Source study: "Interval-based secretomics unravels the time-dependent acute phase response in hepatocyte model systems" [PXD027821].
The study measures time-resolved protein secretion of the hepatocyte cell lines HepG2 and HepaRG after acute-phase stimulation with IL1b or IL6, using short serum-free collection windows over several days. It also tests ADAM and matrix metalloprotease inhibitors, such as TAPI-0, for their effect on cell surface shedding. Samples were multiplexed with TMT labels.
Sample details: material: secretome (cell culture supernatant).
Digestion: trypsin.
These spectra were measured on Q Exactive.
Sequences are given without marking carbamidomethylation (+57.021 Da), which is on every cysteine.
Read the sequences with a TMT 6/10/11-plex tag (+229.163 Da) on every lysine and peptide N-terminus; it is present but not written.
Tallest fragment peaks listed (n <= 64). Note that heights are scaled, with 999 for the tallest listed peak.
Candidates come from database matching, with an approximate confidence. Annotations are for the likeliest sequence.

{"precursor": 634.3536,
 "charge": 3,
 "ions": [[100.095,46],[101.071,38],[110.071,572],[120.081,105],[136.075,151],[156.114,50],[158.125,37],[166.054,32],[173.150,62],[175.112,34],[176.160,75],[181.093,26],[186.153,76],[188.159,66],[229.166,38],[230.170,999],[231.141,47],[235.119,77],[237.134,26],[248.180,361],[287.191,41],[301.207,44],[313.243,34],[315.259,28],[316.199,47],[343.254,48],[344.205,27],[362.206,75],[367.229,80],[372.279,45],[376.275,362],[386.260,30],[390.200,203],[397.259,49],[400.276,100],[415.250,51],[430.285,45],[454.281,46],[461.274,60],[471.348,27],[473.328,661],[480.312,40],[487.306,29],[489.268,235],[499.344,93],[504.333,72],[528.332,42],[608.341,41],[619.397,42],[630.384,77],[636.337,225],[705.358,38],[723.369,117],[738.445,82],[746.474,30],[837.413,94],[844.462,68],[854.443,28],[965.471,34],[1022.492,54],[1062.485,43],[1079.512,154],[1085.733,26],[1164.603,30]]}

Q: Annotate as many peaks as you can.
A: 230.170 is tag ion, 473.328 is y2, 110.071 is imm H, 376.275 is y1, 489.268 is b2, 636.337 is b3, 390.200 is b1, 1079.512 is b8, 723.369 is b4, 120.081 is imm F, 837.413 is b5, 235.119 is int HP, 362.206 is a1, 461.274 is a2, 1022.492 is b7, 1062.485 is b8-NH3, 608.341 is a3, 101.071 is imm Q, 705.358 is b4-H2O, 965.471 is b6, 237.134 is int VH

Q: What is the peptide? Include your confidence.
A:
1) CVFSNQGGLVHPK (almost certain)

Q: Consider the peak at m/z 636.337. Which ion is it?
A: Ion: b3. m/z: 636.337. Corresponds to the first 3 residues (CVF), charge 1+.

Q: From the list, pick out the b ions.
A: b1, b2, b3, b4, b5, b6, b7 and b8.

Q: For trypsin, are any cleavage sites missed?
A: No missed sites.